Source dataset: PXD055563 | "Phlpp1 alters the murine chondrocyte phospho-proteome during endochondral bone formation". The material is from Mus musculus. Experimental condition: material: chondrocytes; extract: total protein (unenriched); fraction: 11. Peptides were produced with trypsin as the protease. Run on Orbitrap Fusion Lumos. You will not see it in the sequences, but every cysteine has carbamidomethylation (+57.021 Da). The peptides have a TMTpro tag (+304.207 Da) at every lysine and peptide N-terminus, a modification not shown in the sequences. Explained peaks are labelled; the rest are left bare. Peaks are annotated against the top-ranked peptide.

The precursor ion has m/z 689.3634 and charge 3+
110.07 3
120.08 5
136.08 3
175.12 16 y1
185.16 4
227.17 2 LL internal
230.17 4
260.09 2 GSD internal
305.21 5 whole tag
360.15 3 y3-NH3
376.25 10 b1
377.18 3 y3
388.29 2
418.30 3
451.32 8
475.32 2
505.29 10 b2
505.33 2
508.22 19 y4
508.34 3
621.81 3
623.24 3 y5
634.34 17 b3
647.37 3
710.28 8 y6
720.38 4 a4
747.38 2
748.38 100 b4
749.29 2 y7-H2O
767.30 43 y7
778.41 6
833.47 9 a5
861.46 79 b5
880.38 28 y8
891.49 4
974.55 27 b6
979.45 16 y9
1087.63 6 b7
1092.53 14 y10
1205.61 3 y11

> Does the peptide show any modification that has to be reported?
None.

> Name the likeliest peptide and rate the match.
1) AEENLLLVLGSDMSDR | 0.99

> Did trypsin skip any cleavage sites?
No missed cleavages.